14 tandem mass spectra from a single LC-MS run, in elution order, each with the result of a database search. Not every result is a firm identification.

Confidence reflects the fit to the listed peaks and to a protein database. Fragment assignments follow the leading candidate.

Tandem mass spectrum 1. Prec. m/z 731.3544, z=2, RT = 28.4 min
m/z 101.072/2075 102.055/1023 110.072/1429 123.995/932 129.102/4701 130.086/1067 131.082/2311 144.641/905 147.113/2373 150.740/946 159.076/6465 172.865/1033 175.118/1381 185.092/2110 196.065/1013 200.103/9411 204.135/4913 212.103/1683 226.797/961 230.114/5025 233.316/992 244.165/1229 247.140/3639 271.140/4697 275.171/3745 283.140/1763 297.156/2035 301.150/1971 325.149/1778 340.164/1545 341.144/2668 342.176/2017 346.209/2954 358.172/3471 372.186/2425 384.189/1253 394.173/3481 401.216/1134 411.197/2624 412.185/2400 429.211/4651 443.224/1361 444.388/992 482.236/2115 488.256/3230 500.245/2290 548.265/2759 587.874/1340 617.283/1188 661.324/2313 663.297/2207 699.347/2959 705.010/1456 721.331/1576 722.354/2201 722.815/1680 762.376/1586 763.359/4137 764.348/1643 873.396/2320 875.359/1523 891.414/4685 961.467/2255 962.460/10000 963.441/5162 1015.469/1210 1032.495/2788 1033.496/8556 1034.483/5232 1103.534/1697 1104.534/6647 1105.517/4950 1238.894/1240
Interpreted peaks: 147.11 [y1], 204.14 [y2], 275.17 [y3], 346.21 [y4], 548.27 [y6], 763.36 [y8], 891.41 [y9], 962.46 [y10], 1033.50 [y11], 1104.53 [y12], 159.08 [b2], 230.11 [b3], 358.17 [b4], 429.21 [b5], 500.25 [b6], 699.35 [b8], 129.10 [y1-H2O], 130.09 [y1-NH3], 873.40 [y9-H2O], 1015.47 [y11-H2O], 212.10 [b3-H2O], 340.16 [b4-H2O], 341.14 [b4-NH3], 411.20 [b5-H2O], 412.19 [b5-NH3], 482.24 [b6-H2O], 131.08 [a2], 401.22 [a5], 722.35 [precursor-H2O^2+], 200.10 [internal-AQ], 271.14 [internal-AAQ], 283.14 [internal-AQT-H2O], 301.15 [internal-AQT], 342.18 [internal-AAQA], 372.19 [internal-AAQT], 101.07 [Q immonium]
Leading candidate: SAAQAAAQTNSN[Deamidated]AAGK
Confidence: 75%
Also possible: SAAQAAAQ[Deamidated]TNSNAAGK [5%]; SAAQAAAQTN[Deamidated]SNAAGK [5%]

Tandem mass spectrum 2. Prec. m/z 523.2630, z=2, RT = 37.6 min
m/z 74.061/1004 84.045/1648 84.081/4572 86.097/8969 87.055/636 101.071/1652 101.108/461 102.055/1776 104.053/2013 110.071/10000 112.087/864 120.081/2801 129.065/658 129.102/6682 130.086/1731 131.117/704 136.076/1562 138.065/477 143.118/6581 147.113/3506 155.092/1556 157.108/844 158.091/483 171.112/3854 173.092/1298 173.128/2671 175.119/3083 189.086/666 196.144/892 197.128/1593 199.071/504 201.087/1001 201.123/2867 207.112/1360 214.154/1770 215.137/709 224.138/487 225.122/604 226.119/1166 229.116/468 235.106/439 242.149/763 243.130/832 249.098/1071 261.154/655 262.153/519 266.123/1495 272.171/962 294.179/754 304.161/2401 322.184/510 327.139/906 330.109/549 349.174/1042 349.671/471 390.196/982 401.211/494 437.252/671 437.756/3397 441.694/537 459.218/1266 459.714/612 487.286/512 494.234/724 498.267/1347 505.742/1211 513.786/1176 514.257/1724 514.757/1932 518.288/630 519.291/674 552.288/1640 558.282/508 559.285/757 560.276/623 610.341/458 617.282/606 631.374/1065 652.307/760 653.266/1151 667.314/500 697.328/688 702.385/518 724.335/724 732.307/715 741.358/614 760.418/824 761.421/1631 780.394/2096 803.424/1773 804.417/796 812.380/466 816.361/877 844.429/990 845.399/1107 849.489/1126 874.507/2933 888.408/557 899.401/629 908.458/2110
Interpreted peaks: -
Leading candidate: no confident match

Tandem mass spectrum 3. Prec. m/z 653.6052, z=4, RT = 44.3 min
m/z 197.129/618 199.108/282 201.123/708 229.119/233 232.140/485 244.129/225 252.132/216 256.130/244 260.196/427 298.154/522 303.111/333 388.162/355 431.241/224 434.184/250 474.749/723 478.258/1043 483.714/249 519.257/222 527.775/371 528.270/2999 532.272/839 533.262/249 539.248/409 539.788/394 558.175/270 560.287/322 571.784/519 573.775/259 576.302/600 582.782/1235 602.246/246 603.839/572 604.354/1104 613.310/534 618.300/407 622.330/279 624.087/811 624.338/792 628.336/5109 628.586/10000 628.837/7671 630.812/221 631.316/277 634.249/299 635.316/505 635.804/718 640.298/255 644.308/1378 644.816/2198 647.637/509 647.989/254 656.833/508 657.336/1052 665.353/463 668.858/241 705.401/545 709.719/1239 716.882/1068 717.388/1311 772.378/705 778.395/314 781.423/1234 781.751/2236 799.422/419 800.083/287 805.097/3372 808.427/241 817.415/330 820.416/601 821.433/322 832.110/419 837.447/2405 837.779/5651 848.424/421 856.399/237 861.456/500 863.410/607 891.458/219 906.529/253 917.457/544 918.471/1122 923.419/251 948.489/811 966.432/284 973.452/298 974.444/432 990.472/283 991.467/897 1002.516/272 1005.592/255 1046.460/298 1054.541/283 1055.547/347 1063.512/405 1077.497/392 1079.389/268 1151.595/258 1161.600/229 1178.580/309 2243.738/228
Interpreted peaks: -
Leading candidate: unassigned

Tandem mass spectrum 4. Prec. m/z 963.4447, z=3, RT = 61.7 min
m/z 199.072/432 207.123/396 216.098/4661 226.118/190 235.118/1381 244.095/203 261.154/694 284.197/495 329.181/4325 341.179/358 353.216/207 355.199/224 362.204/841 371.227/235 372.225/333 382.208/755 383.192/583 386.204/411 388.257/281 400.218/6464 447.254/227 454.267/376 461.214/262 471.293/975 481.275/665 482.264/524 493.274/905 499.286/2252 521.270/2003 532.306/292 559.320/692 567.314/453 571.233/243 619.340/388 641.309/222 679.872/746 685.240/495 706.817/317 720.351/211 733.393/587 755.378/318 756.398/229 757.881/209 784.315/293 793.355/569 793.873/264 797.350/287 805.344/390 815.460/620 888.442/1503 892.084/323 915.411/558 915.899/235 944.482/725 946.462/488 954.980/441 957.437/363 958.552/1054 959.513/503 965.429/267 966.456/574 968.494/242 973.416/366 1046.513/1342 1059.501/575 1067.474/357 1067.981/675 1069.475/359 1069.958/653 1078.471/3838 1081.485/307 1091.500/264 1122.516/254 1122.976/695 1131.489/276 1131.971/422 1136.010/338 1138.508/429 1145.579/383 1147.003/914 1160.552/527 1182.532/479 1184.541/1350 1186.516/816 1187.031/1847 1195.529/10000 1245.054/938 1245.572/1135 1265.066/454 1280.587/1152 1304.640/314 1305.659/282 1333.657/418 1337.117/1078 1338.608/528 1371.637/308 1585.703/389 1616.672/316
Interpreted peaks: -
Leading candidate: unknown

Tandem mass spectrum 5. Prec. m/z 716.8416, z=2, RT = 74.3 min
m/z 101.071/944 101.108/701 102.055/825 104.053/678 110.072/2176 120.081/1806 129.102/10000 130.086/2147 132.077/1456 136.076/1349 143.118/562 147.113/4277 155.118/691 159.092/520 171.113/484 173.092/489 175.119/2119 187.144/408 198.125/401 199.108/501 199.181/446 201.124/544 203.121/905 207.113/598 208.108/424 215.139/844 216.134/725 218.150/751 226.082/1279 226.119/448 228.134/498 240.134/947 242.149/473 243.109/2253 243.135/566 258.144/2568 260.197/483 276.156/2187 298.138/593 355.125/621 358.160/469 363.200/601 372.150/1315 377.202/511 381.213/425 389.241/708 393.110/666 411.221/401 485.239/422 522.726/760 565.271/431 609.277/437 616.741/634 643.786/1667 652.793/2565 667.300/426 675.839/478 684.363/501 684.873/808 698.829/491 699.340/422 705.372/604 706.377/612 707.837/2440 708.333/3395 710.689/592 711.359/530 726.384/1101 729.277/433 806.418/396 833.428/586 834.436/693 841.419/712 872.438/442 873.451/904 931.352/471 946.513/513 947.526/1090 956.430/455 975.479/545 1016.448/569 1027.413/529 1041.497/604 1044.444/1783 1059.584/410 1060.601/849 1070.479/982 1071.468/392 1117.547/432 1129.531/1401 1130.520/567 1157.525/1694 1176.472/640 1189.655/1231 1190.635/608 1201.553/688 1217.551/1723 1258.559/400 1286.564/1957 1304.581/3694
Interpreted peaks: 147.11 [y1], 276.16 [y2], 389.24 [y3], 841.42 [y7], 956.43 [y8], 1070.48 [y9], 1217.55 [y10], 609.28 [y10^2+], 1304.58 [y11], 652.79 [y11^2+], 216.13 [b2], 363.20 [b3], 729.28 [b6], 931.35 [b8], 1044.44 [b9], 522.73 [b9^2+], 1157.53 [b10], 1286.56 [b11], 643.79 [b11^2+], 129.10 [y1-H2O], 130.09 [y1-NH3], 258.14 [y2-H2O], 198.13 [b2-H2O], 199.11 [b2-NH3], 1027.41 [b9-NH3], 101.11 [a1], 1016.45 [a9], 1129.53 [a10], 707.84 [precursor-H2O^2+], 708.33 [precursor-NH3^2+], 215.14 [internal-IE-CO], 243.14 [internal-IE], 102.06 [E immonium], 104.05 [M immonium], 120.08 [F immonium]
Leading candidate: KSFNDDAMLIEK with a sodium ion in place of a proton (+21.982 Da); the site is not settled
Confidence: 90%

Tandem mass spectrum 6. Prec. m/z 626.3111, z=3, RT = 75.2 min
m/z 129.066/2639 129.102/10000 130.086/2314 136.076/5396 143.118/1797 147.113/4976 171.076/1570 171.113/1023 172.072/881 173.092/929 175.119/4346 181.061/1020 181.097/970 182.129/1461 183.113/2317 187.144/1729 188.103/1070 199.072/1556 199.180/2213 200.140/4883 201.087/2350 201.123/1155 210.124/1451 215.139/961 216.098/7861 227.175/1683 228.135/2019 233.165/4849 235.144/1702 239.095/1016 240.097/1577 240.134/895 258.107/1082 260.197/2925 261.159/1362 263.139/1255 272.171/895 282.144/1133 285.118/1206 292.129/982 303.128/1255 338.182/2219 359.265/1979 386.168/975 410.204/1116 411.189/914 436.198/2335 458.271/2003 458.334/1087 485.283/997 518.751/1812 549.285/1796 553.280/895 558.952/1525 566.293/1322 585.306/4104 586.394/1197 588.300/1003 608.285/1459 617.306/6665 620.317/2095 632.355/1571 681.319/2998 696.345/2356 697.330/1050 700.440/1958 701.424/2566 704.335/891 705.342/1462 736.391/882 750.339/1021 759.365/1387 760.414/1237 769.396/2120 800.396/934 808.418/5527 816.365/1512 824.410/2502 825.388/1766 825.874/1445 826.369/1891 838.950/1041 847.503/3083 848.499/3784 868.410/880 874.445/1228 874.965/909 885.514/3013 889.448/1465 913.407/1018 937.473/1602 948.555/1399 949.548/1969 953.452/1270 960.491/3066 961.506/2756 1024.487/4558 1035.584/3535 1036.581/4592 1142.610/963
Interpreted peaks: 175.12 [y1], 338.18 [y2], 566.29 [y4], 681.32 [y5], 937.47 [y7], 769.40 [y13^2+], 558.95 [y14^3+], 697.33 [b7], 826.37 [b8], 617.31 [y10-NH3^2+], 608.29 [b6-H2O], 696.35 [b13-H2O^2+], 136.08 [Y immonium]
Leading candidate: NSHSSIAEIQKDVEYR picked at isotope +1
Confidence: 99%
Elemental formula: C79H126N24O29

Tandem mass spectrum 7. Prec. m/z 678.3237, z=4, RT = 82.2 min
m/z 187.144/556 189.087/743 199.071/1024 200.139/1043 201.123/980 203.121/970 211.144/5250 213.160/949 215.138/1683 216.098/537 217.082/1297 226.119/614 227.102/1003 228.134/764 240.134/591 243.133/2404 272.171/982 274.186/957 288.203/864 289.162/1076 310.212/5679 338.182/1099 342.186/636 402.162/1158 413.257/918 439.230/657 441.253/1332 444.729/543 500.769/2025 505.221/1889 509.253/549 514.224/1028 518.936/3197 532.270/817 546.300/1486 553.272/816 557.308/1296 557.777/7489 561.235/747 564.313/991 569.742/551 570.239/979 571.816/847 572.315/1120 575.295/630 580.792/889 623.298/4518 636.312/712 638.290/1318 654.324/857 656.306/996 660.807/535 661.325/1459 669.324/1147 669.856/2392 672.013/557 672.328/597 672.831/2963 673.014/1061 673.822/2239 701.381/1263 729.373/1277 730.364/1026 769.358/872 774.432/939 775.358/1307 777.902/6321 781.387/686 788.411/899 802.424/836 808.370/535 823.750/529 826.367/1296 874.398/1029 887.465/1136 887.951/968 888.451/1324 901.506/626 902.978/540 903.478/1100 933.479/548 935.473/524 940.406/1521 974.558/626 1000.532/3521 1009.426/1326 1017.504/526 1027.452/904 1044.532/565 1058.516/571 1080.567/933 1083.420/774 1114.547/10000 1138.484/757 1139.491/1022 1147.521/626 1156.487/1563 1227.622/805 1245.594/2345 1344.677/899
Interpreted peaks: 289.16 [y2], 546.30 [y4], 661.33 [y5], 888.45 [y7], 444.73 [y7^2+], 1017.50 [y8], 509.25 [y8^2+], 1114.55 [y9], 557.78 [y9^2+], 1245.59 [y10], 623.30 [y10^2+], 672.83 [y11^2+], 729.37 [y12^2+], 777.90 [y13^2+], 518.94 [y13^3+], 201.12 [b2], 338.18 [b3], 439.23 [b4], 553.27 [b5], 654.32 [b6], 826.37 [b8], 940.41 [b9], 1027.45 [b10], 514.22 [b10^2+], 1156.49 [b11], 636.31 [b6-H2O], 1009.43 [b10-H2O], 505.22 [b10-H2O^2+], 1138.48 [b11-H2O], 569.74 [b11-H2O^2+], 570.24 [b11-NH3^2+], 673.82 [precursor-H2O^4+], 189.09 [internal-TN[Deamidated]-CO], 199.07 [internal-TN[Deamidated]-H2O], 200.14 [internal-IN-CO], 211.14 [internal-PL], 213.16 [internal-LV], 215.14 [internal-EI-CO], 216.10 [internal-TN], 217.08 [internal-TN[Deamidated]], 227.10 [internal-EP], 228.13 [internal-IN], 243.13 [internal-EI], 310.21 [internal-PLV], 441.25 [internal-PLVM], 1139.49 [b11-H2O 13C]
Leading candidate: SLHTNTN[Deamidated]GNSEPLVMPEINDKENR
Confidence: 98%
Elemental formula: C111H180N34O43S

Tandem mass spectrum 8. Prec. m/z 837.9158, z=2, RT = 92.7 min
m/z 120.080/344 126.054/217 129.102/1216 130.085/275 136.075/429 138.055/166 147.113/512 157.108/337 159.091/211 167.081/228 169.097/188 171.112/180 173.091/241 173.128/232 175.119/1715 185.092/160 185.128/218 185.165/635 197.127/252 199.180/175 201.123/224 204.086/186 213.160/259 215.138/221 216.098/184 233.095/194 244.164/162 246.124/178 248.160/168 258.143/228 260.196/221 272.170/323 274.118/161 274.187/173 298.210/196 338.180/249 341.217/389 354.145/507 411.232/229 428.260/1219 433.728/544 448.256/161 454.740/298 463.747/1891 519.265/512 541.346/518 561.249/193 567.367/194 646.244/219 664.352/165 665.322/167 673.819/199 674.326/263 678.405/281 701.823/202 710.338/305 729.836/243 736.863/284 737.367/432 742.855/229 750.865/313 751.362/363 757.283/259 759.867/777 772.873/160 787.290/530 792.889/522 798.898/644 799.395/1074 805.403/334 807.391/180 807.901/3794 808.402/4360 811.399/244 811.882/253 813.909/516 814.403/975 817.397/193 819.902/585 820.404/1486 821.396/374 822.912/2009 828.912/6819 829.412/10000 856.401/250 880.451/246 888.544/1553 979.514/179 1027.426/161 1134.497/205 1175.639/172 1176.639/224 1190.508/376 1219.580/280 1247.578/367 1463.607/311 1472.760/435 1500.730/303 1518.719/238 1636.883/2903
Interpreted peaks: 175.12 [y1], 274.19 [y2], 428.26 [y4], 541.35 [y5], 678.41 [y6], 888.54 [y8], 673.82 [y11^2+], 201.12 [b2], 787.29 [b6], 1134.50 [b9], 1247.58 [b10], 1500.73 [b13], 750.87 [b13^2+], 157.11 [y1-H2O], 411.23 [y4-NH3], 519.27 [y9-H2O^2+], 665.32 [y11-NH3^2+], 772.87 [y13-NH3^2+], 173.13 [a2], 1219.58 [a10], 828.91 [precursor-H2O^2+], 829.41 [precursor-NH3^2+], 136.08 [Y immonium], 674.33 [y11^2+ 13C], 751.36 [b13^2+ 13C]
Leading candidate: LSQYQEPLHLPGVR plus a calcium ion in place of two protons (+37.947 Da), site not determined
Confidence: 45%
Also possible: LSQYQEPIHLPGVR + a calcium ion in place of two protons (+37.947 Da) (site open) [45%]

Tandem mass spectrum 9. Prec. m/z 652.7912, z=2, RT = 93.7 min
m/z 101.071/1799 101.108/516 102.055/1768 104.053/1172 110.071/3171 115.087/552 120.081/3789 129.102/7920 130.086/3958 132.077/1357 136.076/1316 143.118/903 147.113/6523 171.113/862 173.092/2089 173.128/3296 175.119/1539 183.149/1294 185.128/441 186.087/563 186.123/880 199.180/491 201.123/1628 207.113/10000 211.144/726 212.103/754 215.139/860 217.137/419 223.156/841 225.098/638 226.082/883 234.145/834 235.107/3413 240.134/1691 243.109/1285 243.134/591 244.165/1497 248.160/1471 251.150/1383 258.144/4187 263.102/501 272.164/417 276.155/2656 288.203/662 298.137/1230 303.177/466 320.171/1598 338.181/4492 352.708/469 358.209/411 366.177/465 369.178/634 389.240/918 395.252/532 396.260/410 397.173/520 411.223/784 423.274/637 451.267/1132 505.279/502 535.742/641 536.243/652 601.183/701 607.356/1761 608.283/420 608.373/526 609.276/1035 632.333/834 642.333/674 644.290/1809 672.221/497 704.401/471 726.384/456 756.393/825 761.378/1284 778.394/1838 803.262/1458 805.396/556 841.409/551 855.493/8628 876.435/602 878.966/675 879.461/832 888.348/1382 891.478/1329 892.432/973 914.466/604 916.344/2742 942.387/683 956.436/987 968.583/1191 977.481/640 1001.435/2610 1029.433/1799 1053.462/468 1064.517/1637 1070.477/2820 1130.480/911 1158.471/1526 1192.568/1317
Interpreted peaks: 147.11 [y1], 276.16 [y2], 389.24 [y3], 704.40 [y6], 352.71 [y6^2+], 841.41 [y7], 956.44 [y8], 1070.48 [y9], 535.74 [y9^2+], 609.28 [y10^2+], 235.11 [b2], 601.18 [b5], 672.22 [b6], 803.26 [b7], 916.34 [b8], 1029.43 [b9], 1158.47 [b10], 129.10 [y1-H2O], 130.09 [y1-NH3], 258.14 [y2-H2O], 1053.46 [y9-NH3], 207.11 [a2], 888.35 [a8], 1001.44 [a9], 1130.48 [a10], 101.11 [K immonium], 102.06 [E immonium], 104.05 [M immonium], 120.08 [F immonium], 536.24 [y9^2+ 13C]
Leading candidate: SFNDDAMLIEK and a sodium ion in place of a proton (+21.982 Da), position not fixed by the fragments
Confidence: 90%

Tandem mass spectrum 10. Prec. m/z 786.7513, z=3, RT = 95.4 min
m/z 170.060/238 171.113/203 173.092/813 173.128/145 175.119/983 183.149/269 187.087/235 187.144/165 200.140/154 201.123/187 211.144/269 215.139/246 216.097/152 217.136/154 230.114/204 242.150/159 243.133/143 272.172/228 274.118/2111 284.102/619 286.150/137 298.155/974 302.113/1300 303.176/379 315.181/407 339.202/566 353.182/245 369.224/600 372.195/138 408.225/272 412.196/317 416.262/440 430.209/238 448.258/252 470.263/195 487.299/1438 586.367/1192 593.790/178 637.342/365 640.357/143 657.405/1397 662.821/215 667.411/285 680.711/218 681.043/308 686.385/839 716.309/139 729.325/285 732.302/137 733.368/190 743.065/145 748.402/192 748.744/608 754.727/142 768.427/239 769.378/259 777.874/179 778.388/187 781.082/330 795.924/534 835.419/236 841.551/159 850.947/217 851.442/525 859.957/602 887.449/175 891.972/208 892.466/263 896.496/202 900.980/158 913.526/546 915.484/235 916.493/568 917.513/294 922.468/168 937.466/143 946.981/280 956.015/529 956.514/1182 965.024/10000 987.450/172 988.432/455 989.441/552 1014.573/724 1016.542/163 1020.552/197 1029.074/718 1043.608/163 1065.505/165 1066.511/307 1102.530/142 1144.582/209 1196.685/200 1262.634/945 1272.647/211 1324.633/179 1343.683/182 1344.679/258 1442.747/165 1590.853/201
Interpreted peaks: -
Leading candidate: not identified

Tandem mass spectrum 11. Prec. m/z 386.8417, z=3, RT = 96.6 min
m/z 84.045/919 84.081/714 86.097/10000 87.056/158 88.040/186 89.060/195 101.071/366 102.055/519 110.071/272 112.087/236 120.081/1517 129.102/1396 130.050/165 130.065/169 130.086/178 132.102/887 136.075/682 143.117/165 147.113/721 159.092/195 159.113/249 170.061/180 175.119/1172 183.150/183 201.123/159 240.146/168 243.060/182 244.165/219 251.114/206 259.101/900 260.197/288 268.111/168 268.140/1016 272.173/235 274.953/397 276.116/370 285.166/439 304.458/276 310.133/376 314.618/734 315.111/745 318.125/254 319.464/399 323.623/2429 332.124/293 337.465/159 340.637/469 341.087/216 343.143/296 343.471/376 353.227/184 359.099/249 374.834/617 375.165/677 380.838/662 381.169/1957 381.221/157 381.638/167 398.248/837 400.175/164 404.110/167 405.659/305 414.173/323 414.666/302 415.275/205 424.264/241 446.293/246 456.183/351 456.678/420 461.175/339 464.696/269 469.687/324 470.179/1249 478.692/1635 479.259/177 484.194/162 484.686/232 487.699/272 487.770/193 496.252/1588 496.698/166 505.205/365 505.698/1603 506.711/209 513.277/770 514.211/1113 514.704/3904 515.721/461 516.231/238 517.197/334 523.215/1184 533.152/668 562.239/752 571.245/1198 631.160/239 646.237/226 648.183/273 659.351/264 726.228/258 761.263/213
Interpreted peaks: -
Leading candidate: no peptide assigned

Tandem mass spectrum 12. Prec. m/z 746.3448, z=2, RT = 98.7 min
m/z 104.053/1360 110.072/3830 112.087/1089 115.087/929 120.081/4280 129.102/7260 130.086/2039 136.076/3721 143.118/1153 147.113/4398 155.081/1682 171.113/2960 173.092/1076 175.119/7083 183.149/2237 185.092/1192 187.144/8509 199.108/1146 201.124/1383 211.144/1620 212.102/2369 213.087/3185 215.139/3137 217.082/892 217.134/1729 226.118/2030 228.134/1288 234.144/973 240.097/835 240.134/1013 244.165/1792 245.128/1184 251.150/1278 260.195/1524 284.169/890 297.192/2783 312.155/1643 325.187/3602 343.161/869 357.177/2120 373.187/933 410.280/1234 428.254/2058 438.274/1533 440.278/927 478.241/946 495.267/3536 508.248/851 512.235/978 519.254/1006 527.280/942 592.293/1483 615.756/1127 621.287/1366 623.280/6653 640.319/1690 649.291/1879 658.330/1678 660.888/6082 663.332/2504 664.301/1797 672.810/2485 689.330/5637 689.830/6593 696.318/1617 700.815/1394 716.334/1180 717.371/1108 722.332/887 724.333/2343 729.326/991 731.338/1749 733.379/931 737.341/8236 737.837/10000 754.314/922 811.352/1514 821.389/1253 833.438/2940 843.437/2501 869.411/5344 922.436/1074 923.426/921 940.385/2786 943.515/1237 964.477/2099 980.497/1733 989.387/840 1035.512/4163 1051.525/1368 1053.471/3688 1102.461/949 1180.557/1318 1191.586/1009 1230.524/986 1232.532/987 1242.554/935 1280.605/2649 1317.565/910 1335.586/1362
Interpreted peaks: 175.12 [y1], 869.41 [y8], 672.81 [y12^2+], 245.13 [b2], 373.19 [b3], 623.28 [b5], 811.35 [b7], 1317.57 [b12], 664.30 [y6-NH3], 989.39 [y9-NH3], 217.13 [a2], 737.34 [precursor-H2O^2+], 737.84 [precursor-NH3^2+], 112.09 [R-NH3 immonium], 120.08 [F immonium]
Leading candidate: FPQLDSTSFANSR plus a sodium ion in place of a proton (+21.982 Da), site not determined
Confidence: 90%

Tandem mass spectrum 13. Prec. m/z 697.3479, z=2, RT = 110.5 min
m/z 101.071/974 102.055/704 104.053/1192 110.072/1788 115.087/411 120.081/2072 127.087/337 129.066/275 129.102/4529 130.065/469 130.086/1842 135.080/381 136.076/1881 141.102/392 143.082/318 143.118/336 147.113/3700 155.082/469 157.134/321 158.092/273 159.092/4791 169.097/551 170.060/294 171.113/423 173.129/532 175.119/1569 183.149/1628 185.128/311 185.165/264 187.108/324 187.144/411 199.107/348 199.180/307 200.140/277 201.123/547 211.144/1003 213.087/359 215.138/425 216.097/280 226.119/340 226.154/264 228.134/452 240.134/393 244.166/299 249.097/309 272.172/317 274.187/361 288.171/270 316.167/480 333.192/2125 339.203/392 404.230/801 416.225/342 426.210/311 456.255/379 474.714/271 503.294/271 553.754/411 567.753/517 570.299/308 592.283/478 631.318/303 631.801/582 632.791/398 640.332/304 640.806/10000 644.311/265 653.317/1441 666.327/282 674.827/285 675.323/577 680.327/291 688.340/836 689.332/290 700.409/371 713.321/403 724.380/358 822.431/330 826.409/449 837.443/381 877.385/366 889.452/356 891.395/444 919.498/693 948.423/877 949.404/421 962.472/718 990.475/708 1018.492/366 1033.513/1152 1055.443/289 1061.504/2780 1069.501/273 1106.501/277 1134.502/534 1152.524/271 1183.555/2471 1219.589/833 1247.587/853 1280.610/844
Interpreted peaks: 147.11 [y1], 333.19 [y2], 404.23 [y3], 503.29 [y4], 1069.50 [y9], 1183.56 [y11], 592.28 [y11^2+], 1280.61 [y12], 640.81 [y12^2+], 211.14 [b2], 891.40 [b9], 990.48 [b10], 1061.50 [b11], 1247.59 [b12], 129.10 [y1-H2O], 130.09 [y1-NH3], 316.17 [y2-NH3], 631.80 [y12-H2O^2+], 183.15 [a2], 962.47 [a10], 1033.51 [a11], 1219.59 [a12], 688.34 [precursor-H2O^2+], 127.09 [internal-PG-CO], 143.12 [internal-IG-CO], 155.08 [internal-PG], 171.11 [internal-IG], 104.05 [M immonium], 159.09 [W immonium]
Leading candidate: LPGGNEIGMVAWK with a sodium ion in place of a proton (+21.982 Da) (unlocalised)
Confidence: 90%

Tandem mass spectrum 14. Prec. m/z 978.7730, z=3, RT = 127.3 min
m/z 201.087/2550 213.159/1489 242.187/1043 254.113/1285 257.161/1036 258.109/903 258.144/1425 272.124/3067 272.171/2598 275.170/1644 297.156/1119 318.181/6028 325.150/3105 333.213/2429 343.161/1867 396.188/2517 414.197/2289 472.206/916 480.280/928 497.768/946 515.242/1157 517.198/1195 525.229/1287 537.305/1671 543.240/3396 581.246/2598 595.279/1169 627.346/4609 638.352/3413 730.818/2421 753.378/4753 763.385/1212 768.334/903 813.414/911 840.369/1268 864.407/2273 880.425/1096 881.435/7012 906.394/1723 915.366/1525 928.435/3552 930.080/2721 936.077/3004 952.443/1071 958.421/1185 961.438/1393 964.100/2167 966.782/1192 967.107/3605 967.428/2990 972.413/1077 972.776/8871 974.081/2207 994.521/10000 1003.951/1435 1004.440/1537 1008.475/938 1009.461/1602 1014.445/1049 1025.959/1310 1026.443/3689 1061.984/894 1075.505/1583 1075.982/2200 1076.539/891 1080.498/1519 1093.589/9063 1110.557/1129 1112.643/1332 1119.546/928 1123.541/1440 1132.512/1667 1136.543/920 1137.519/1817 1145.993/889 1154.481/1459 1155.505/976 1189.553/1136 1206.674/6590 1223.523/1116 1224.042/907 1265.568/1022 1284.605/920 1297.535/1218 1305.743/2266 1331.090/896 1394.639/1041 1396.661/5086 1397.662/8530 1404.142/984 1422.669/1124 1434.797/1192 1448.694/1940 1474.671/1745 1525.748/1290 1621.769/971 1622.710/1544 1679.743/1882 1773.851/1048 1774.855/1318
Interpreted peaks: 275.17 [y2], 1123.54 [y10], 730.82 [y13^2+], 1003.95 [y18^2+], 1154.48 [y21^2+], 627.35 [b5], 813.41 [b7], 928.44 [b8], 1075.51 [b9], 1189.55 [b10], 595.28 [b10^2+], 1474.67 [b13], 906.39 [b16^2+], 1223.52 [b22^2+], 257.16 [y2-H2O], 258.14 [y2-NH3], 1145.99 [y21-NH3^2+], 1284.61 [b11-H2O], 972.78 [precursor-H2O^3+]
Leading candidate: RLLEDGEDFNLGDALDSSNSMQTIQK with a calcium ion in place of two protons (+37.947 Da); the site is not settled
Confidence: 40%

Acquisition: Organisms in this study: Homo sapiens and Mus musculus. The protease here was trypsin. Mass spectrometer used: Q Exactive.